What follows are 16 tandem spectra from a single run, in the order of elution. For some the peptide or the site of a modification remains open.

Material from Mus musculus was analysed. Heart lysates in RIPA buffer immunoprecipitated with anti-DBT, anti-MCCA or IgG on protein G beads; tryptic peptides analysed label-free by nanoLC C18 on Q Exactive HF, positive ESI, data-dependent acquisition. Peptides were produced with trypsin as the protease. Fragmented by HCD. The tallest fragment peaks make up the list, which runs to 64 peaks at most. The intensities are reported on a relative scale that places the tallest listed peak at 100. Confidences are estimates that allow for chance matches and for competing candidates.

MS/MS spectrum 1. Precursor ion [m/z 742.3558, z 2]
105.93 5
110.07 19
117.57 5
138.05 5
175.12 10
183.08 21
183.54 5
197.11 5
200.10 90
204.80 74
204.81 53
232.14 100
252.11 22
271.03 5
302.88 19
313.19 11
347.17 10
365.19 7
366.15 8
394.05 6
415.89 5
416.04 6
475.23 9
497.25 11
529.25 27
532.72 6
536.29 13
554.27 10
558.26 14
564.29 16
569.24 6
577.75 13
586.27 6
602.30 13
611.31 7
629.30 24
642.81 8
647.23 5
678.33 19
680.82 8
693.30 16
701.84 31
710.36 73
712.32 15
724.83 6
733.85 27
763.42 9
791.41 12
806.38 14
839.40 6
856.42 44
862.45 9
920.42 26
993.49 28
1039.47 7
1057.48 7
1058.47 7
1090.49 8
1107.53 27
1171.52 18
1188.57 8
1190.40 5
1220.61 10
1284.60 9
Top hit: AQINHNIAM[Oxidation]QN[Deamidated]GR
Estimated confidence: near certain
Other candidates: n/a
Calculated mass: 1482.6998 Da | Precursor error: -1.8 ppm | Intensity explained: 71% | Order not shown by the fragments: A1-Q2
Annotated peaks: 110.07 = Imm-H | 175.12 = y1 | 183.08 = b2-NH3 | 200.10 = b2 | 232.14 = y2 | 252.11 = internal-NH | 313.19 = b3 | 347.17 = y3 | 365.19 = internal-INH | 366.15 = internal-NHN | 475.23 = y4 | 497.25 = y9-CH4SO++ | 529.25 = y9++ | 536.29 = a5 | 554.27 = y10-CH4SO++ | 558.26 = y5-CH4SO | 564.29 = b5 | 577.75 = y10-NH3++ | 586.27 = y10++ | 629.30 = y6-CH4SO | 642.81 = y11++ | 678.33 = b6 | 693.30 = y6 | 710.36 = p-CH4SO++ | 733.85 = p-NH3++ | 763.42 = a7 | 791.41 = b7 | 806.38 = y7 | 856.42 = y8-CH4SO | 862.45 = b8 | 920.42 = y8 | 993.49 = y9-CH4SO | 1057.48 = y9 | 1107.53 = y10-CH4SO | 1171.52 = y10 | 1188.57 = b11-CH4SO | 1220.61 = y11-CH4SO | 1284.60 = y11

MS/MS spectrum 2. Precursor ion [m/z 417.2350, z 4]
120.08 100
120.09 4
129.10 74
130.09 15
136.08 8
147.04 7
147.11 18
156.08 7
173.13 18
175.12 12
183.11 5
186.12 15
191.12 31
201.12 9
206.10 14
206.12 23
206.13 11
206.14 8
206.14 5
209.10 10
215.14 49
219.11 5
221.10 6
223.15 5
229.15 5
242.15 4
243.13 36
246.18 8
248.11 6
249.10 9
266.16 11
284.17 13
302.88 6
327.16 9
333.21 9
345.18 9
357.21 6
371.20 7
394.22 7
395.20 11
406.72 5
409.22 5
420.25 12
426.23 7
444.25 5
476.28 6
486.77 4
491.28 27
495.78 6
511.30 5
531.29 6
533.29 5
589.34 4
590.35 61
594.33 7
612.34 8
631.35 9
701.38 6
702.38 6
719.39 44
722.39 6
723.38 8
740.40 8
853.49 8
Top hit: AFGKTVAHIQTVQHK at M+1
Estimated confidence: near certain
Other candidates: n/a
Calculated mass: 1663.9158 Da | Intensity explained: 42% | Order not shown by the fragments: A1-F2, G3-K4, T5-V6, V12-Q13
Annotated peaks: 120.08 = Imm-F | 129.10 = y1-H2O | 130.09 = y1-NH3 | 147.11 = y1 | 191.12 = a2 | 219.11 = b2 | 266.16 = y2-H2O | 284.17 = y2 | 394.22 = y3-H2O | 395.20 = y3-NH3 | 406.72 = b8++ | 409.22 = internal-TVAH | 486.77 = y8-H2O++ | 495.78 = y8++ | 511.30 = y4 | 531.29 = y9++ | 594.33 = y5-H2O | 612.34 = y5 | 631.35 = y11++ | 722.39 = y6-H2O | 723.38 = y6-NH3 | 740.40 = y6 | 853.49 = y7

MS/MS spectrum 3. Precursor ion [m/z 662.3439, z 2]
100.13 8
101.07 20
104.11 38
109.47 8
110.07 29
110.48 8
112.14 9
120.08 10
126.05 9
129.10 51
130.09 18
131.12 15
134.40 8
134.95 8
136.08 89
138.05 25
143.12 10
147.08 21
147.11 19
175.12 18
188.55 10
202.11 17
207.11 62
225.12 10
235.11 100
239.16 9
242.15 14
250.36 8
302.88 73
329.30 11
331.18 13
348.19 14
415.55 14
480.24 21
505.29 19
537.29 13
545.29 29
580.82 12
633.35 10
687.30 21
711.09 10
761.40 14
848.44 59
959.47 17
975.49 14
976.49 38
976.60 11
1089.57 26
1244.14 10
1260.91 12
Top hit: YALQSQQRW[Oxidation]K
Estimated confidence: very likely
Other candidates: n/a
Calculated mass: 1322.6731 Da | Precursor error: +0.1 ppm | Intensity explained: 59% | Order not shown by the fragments: none
Annotated peaks: 101.07 = Imm-Q | 129.10 = y1-H2O | 130.09 = y1-NH3 | 136.08 = Imm-Y | 147.11 = y1 | 207.11 = a2 | 235.11 = b2 | 242.15 = internal-LQ | 331.18 = y2-H2O | 348.19 = b3 | 480.24 = y7-NH3++ | 505.29 = y3 | 545.29 = y8++ | 580.82 = y9++ | 633.35 = y4 | 761.40 = y5 | 848.44 = y6 | 959.47 = y7-NH3 | 975.49 = b8 | 976.49 = y7 | 1089.57 = y8

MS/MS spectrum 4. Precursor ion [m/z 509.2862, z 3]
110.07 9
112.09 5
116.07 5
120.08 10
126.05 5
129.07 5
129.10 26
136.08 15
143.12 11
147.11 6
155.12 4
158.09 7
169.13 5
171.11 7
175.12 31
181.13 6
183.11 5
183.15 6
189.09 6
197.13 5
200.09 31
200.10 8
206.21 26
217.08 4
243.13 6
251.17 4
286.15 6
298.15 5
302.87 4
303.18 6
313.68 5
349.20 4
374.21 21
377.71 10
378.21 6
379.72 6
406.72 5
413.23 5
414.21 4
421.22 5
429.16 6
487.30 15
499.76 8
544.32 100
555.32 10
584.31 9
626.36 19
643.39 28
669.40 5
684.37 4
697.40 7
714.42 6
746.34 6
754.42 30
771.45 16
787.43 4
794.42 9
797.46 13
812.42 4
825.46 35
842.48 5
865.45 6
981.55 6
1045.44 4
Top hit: IQAE[Methyl]VEAQLARQR
Estimated confidence: toss-up
Other candidates: IQAEVE[Methyl]AQLARQR (long shot)
The peaks do not settle the modification site.
Annotated peaks (first sequence): 112.09 = Imm-R-NH3 | 158.09 = y1-NH3 | 175.12 = y1 | 286.15 = y2-NH3 | 303.18 = y2 | 377.71 = y6-NH3++ | 413.23 = y7-NH3++ | 555.32 = b5 | 643.39 = y5 | 684.37 = b6 | 754.42 = y6-NH3 | 771.45 = y6 | 825.46 = y7-NH3 | 842.48 = y7 | 865.45 = b8-H2O

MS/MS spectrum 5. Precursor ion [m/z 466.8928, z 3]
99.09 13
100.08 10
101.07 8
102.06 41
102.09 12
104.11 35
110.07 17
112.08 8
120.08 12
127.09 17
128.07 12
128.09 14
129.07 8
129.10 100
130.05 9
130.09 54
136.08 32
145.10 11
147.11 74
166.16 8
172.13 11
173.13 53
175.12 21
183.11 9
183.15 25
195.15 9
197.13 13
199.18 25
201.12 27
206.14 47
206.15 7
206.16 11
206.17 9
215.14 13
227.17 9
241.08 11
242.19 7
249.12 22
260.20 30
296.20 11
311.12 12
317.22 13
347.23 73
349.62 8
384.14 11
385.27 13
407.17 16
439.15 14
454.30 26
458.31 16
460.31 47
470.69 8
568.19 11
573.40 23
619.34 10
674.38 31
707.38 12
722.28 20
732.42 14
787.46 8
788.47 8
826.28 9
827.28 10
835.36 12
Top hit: KKEEEELISLK with an iron(III) ion in place of three protons (+52.911 Da) (unlocalised)
Estimated confidence: very likely
Other candidates: n/a
Annotated peaks: 102.06 = Imm-E | 129.10 = b2++ | 130.09 = y1-NH3 | 147.11 = y1 | 242.19 = y2-H2O | 260.20 = y2 | 347.23 = y3 | 439.15 = b3 | 460.31 = y4 | 568.19 = b4 | 573.40 = y5 | 826.28 = b6

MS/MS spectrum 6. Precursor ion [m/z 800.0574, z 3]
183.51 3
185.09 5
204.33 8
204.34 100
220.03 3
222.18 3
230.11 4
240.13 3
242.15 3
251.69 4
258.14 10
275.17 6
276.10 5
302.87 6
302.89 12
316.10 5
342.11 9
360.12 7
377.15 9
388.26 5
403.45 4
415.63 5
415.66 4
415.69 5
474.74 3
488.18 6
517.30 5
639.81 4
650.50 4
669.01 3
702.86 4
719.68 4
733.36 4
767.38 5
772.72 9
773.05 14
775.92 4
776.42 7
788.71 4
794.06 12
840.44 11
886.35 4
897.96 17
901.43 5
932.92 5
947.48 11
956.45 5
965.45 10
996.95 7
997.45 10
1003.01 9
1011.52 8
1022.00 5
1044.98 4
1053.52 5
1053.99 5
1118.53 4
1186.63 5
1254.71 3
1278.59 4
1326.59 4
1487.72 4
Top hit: QTM[Oxidation]QVDEHARPQTTLEQ[Deamidated]LQK
Estimated confidence: very likely
Other candidates: QTM[Oxidation]QVDEHARPQ[Deamidated]TTLEQLQK (long shot)
The peaks do not settle the modification site.
Calculated mass: 2397.1594 Da | Precursor error: -3.8 ppm | Intensity explained: 34% | Order not shown by the fragments: Q1-T2, H8-R10, P11-E16, Q19-K20
Annotated peaks (first sequence): 230.11 = b2 | 258.14 = y2-NH3 | 275.17 = y2 | 360.12 = b3-NH3 | 377.15 = b3 | 388.26 = y3 | 488.18 = b4-NH3 | 517.30 = y4 | 775.92 = y13++ | 776.42 = y13++ isotope | 794.06 = p-H2O+++ | 840.44 = y14++ | 897.96 = y15++ | 932.92 = b16-NH3++ | 947.48 = y16++ | 996.95 = b17-H2O++ | 997.45 = b17-NH3++ | 1003.01 = y17-NH3++ | 1011.52 = y17++ | 1053.99 = b18-NH3++ | 1186.63 = y10

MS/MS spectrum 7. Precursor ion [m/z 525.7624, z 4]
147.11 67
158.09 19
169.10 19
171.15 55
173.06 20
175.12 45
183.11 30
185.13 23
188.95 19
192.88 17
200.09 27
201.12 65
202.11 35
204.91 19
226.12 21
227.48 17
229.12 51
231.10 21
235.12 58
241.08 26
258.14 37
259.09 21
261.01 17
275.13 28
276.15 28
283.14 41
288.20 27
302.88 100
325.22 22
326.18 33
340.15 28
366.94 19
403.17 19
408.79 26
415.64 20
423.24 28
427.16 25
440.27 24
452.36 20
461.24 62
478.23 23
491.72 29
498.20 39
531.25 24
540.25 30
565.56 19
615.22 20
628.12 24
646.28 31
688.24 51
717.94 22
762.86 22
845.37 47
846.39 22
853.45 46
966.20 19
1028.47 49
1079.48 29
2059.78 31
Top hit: KFFQEEVIPHHTEW[Oxidation]EK
Estimated confidence: toss-up
Other candidates: n/a
Annotated peaks: 147.11 = y1 | 258.14 = y2-H2O | 276.15 = y2 | 423.24 = b3 | 478.23 = y3 | 491.72 = y7++ | 531.25 = y8-H2O++ | 540.25 = y8++ | 845.37 = y6 | 1079.48 = y8

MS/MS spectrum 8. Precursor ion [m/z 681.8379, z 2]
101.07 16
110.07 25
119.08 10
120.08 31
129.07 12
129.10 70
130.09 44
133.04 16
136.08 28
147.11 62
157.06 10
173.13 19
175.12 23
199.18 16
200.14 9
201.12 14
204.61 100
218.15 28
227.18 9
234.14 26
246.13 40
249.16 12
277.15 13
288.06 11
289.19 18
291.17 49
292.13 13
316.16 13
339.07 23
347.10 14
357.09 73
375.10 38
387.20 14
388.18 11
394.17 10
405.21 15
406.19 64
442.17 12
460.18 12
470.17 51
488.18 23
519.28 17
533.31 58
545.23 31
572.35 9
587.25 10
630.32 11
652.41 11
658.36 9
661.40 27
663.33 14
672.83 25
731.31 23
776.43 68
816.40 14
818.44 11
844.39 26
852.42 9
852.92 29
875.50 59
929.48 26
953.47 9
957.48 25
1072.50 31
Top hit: C[Pyro-carbamidomethyl]GSSLVDKPFAAK
Estimated confidence: likely
Other candidates: n/a
Annotated peaks: 120.08 = Imm-F | 129.10 = y1-H2O | 130.09 = y1-NH3 | 147.11 = y1 | 200.14 = y2-H2O | 201.12 = y2-NH3 | 218.15 = y2 | 288.06 = b3 | 289.19 = y3 | 316.16 = internal-PFA | 347.10 = a4 | 357.09 = b4-H2O | 375.10 = b4 | 387.20 = internal-PFAA | 460.18 = a5 | 470.17 = b5-H2O | 488.18 = b5 | 533.31 = y5 | 587.25 = b6 | 661.40 = y6 | 672.83 = p-H2O++ | 776.43 = y7 | 875.50 = y8

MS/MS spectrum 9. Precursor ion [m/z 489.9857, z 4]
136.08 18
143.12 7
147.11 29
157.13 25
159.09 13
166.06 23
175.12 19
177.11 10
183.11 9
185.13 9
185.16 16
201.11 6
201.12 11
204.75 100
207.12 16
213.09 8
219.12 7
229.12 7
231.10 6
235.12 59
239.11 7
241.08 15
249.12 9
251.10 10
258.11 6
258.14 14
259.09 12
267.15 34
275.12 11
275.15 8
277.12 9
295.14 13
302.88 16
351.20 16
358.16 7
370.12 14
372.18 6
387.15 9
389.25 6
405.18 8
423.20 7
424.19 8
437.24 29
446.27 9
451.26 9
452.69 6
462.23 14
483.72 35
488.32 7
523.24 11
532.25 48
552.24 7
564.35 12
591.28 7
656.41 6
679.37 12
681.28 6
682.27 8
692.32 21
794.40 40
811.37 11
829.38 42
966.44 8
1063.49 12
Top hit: FFQEEVIPHHTEWEK at M+1
Estimated confidence: very likely
Other candidates: n/a
Calculated mass: 1954.9214 Da | Intensity explained: 36% | Order not shown by the fragments: V6-I7, W13-E14
Annotated peaks: 147.11 = y1 | 159.09 = Imm-W | 258.14 = y2-H2O | 267.15 = a2 | 295.14 = b2 | 358.16 = internal-EEV | 372.18 = internal-PHH | 387.15 = internal-QEE | 405.18 = internal-FQE | 423.20 = b3 | 462.23 = y3 | 483.72 = y7++ | 523.24 = y8-H2O++ | 532.25 = y8++ | 552.24 = b4 | 591.28 = y4 | 681.28 = b5 | 692.32 = y5 | 811.37 = y6-H2O | 829.38 = y6 | 966.44 = y7 | 1063.49 = y8

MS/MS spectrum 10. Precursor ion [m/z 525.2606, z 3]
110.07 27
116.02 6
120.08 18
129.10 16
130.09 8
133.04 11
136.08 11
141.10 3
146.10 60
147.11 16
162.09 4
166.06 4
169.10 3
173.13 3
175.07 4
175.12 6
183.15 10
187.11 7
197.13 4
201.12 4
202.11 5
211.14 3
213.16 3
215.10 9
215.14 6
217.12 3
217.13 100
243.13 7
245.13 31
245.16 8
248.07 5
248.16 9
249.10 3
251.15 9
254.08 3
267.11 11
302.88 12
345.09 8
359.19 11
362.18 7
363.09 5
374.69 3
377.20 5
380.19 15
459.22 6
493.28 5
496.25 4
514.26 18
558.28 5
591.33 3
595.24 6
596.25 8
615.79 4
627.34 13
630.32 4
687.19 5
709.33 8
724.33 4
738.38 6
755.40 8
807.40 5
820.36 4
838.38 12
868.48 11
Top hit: [Delta:H(2)C(2)]-AFVDSC[Carbamidomethyl]LQLHETK
Estimated confidence: very likely
Other candidates: n/a
Calculated mass: 1572.7606 Da | Precursor error: -0.4 ppm | Intensity explained: 63% | Order not shown by the fragments: A1-F2, S5-C6
Annotated peaks: 110.07 = Imm-H | 120.08 = Imm-F | 129.10 = y1-H2O | 130.09 = y1-NH3 | 133.04 = Imm-C(cam) | 147.11 = y1 | 187.11 = internal-VD-CO | 215.10 = internal-VD | 217.13 = a2 | 245.13 = b2 | 248.07 = internal-SC[Carbamidomethyl] | 248.16 = y2 | 249.10 = internal-HE-H2O | 251.15 = internal-LH | 267.11 = internal-HE | 345.09 = internal-DSC[Carbamidomethyl]-H2O | 359.19 = y3-H2O | 362.18 = internal-LHE-H2O | 363.09 = internal-DSC[Carbamidomethyl] | 377.20 = y3 | 380.19 = internal-LHE | 459.22 = b4 | 496.25 = y4-H2O | 514.26 = y4 | 558.28 = y9++ | 615.79 = y10++ | 627.34 = y5 | 738.38 = y6-NH3 | 755.40 = y6 | 868.48 = y7

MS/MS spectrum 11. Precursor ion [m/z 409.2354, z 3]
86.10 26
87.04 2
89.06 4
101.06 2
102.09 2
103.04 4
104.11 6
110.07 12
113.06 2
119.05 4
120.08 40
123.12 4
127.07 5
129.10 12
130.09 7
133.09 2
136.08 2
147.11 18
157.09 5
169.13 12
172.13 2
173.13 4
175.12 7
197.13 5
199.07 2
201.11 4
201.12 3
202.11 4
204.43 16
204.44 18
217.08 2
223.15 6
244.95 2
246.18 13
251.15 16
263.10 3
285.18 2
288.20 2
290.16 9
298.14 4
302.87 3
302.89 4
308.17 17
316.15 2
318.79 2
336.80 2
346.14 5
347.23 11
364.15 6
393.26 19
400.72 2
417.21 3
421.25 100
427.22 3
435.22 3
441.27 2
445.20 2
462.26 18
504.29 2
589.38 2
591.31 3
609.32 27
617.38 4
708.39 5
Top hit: HLGLPVFN[Deamidated]TVK
Estimated confidence: near certain
Other candidates: n/a
Calculated mass: 1224.6867 Da | Precursor error: -1.9 ppm | Intensity explained: 76% | Order not shown by the fragments: H1-L2
Annotated peaks: 86.10 = Imm-L/I | 110.07 = Imm-H | 120.08 = Imm-F | 129.10 = y1-H2O | 130.09 = y1-NH3 | 147.11 = y1 | 169.13 = internal-PV-CO | 173.13 = internal-TV-CO | 197.13 = internal-PV | 199.07 = internal-N[Deamidated]T-H2O | 201.12 = internal-TV | 217.08 = internal-N[Deamidated]T | 223.15 = a2 | 246.18 = y2 | 251.15 = b2 | 263.10 = internal-FN[Deamidated] | 290.16 = b3-H2O | 298.14 = internal-N[Deamidated]TV-H2O | 308.17 = b3 | 316.15 = internal-N[Deamidated]TV | 346.14 = internal-FN[Deamidated]T-H2O | 347.23 = y3 | 364.15 = internal-FN[Deamidated]T | 393.26 = a4 | 421.25 = b4 | 462.26 = y4 | 589.38 = a6 | 591.31 = y5-H2O | 609.32 = y5 | 617.38 = b6 | 708.39 = y6

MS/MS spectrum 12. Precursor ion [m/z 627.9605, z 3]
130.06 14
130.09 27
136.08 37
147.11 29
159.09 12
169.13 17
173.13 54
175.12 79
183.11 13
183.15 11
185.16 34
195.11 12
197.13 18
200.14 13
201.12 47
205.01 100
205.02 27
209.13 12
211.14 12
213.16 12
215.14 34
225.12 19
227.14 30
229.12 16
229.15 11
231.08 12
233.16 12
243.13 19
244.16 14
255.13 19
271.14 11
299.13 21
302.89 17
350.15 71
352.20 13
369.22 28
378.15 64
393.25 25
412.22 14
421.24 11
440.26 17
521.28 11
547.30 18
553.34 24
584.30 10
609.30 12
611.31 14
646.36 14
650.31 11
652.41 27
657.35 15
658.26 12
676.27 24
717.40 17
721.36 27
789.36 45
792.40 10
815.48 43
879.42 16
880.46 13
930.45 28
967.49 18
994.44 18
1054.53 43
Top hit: [Acetyl]-MGFPSNIVDSAAENM[Oxidation]IK
Estimated confidence: very likely
Other candidates: n/a
Calculated mass: 1880.8648 Da | Precursor error: -2.7 ppm | Intensity explained: 30% | Order not shown by the fragments: M1-G2, P4-N6, N14-I16
Annotated peaks: 130.09 = y1-NH3 | 147.11 = y1 | 231.08 = b2 | 299.13 = internal-PSN | 350.15 = a3 | 378.15 = b3 | 412.22 = internal-PSNI | 521.28 = y4 | 650.31 = y5 | 657.35 = y6-CH4SO | 658.26 = b6-H2O | 676.27 = b6 | 721.36 = y6 | 789.36 = b7 | 792.40 = y7 | 879.42 = y8 | 930.45 = y9-CH4SO | 994.44 = y9

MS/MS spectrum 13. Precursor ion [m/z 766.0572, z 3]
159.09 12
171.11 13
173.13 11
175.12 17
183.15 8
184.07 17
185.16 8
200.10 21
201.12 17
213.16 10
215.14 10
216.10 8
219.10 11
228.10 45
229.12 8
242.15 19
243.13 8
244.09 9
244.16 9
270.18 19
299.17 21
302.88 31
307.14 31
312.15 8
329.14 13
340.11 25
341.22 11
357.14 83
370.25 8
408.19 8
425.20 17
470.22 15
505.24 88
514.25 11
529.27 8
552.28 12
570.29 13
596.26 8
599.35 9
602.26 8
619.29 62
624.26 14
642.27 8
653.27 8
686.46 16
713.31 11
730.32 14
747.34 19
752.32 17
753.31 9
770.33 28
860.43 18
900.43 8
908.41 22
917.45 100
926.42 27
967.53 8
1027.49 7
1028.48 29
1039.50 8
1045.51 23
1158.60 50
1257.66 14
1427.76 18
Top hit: [Delta:H(2)C(2)]-TNELGDGGVGLVLQGLQNPTC[Carbamidomethyl]K
Estimated confidence: long shot
Other candidates: n/a
Annotated peaks: 171.11 = internal-LG | 185.16 = internal-LV-CO | 213.16 = internal-LV | 215.14 = internal-EL-CO | 216.10 = internal-NE-CO | 242.15 = internal-LQ | 243.13 = internal-EL | 244.09 = internal-NE | 270.18 = internal-VGL | 299.17 = internal-LQG | 307.14 = y2 | 329.14 = internal-DGGV | 341.22 = internal-VLQ | 408.19 = y3 | 505.24 = y4 | 514.25 = y9-H2O++ | 602.26 = y5-NH3 | 619.29 = y5 | 713.31 = b7 | 730.32 = y6-NH3 | 747.34 = y6 | 752.32 = b8-H2O | 753.31 = b8-NH3 | 770.33 = b8 | 860.43 = y7 | 900.43 = y8-NH3 | 908.41 = b10-H2O | 917.45 = y8 | 926.42 = b10 | 1027.49 = y9-H2O | 1028.48 = y9-NH3 | 1039.50 = b11 | 1045.51 = y9 | 1158.60 = y10 | 1257.66 = y11 | 1427.76 = y13

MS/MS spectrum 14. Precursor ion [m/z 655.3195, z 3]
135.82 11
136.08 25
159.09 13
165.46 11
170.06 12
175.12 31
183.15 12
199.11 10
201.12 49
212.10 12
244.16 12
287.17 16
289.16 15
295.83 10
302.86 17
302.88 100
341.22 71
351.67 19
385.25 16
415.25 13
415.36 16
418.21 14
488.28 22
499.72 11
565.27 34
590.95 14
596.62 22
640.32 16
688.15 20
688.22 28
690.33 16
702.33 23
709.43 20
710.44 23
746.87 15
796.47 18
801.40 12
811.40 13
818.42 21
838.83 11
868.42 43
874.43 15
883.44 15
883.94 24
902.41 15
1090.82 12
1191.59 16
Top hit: DLNELQTLIEAHFENR, carrying a sodium ion in place of a proton (+21.982 Da) at an undetermined site
Estimated confidence: very likely
Other candidates: n/a
Annotated peaks: 175.12 = y1 | 201.12 = a2 | 289.16 = y2 | 351.67 = y5++ | 418.21 = y3 | 565.27 = y4 | 690.33 = y11++ | 702.33 = y5 | 746.87 = y12++ | 811.40 = y13++ | 868.42 = y14++ | 1191.59 = b10

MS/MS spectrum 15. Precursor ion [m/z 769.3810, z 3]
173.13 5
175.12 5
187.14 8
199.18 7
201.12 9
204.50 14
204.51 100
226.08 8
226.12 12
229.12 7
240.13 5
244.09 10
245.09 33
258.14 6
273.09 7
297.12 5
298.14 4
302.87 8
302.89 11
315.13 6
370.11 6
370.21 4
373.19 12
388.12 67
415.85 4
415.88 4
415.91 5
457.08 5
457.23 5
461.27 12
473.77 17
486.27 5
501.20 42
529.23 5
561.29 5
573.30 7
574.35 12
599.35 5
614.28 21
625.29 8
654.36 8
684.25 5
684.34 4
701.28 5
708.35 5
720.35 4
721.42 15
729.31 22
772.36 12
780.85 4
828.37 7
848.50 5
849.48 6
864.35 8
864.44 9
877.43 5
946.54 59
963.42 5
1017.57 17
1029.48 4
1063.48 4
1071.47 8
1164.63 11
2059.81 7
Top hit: [Delta:H(2)C(2)]-DMDLIDVNEAFAPQFLSVQK
Estimated confidence: very likely
Other candidates: n/a
Calculated mass: 2305.1300 Da | Precursor error: -3.8 ppm | Intensity explained: 60% | Order not shown by the fragments: D1-M2, N8-E9, S17-K20
Annotated peaks: 173.13 = internal-LS-CO | 201.12 = internal-LS | 226.08 = internal-NE-H2O | 226.12 = internal-PQ | 229.12 = internal-DL | 244.09 = internal-NE | 245.09 = a2 | 258.14 = y2-NH3 | 273.09 = b2 | 297.12 = internal-NEA-H2O | 315.13 = internal-NEA | 370.11 = b3-H2O | 373.19 = internal-PQF | 388.12 = b3 | 457.23 = internal-DLID | 461.27 = y4 | 473.77 = y8++ | 486.27 = internal-PQFL | 501.20 = b4 | 573.30 = internal-PQFLS | 574.35 = y5 | 614.28 = b5 | 721.42 = y6 | 729.31 = b6 | 828.37 = b7 | 849.48 = y7 | 946.54 = y8 | 1017.57 = y9 | 1071.47 = b9 | 1164.63 = y10

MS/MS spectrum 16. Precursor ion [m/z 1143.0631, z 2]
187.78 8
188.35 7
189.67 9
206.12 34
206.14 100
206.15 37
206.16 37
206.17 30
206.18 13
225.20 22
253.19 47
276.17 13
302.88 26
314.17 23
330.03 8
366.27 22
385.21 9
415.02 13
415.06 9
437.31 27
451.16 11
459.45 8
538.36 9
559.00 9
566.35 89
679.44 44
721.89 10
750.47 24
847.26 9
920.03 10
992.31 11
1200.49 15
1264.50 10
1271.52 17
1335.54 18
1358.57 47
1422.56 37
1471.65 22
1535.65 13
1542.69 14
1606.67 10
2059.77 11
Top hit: [Delta:H(2)C(2)]-LLIAELAISAC[Carbamidomethyl]EFM[Oxidation]FEETR
Estimated confidence: very likely
Other candidates: n/a
Calculated mass: 2284.1119 Da | Precursor error: -0.1 ppm | Intensity explained: 55% | Order not shown by the fragments: L1-L2, C11-E17, T18-R19
Annotated peaks: 225.20 = a2 | 253.19 = b2 | 276.17 = y2 | 314.17 = internal-IAE | 366.27 = b3 | 385.21 = internal-AELA | 437.31 = b4 | 538.36 = a5 | 566.35 = b5 | 679.44 = b6 | 750.47 = b7 | 1200.49 = y9-CH4SO | 1264.50 = y9 | 1335.54 = y10 | 1358.57 = y11-CH4SO | 1422.56 = y11 | 1471.65 = y12-CH4SO | 1535.65 = y12 | 1542.69 = y13-CH4SO | 1606.67 = y13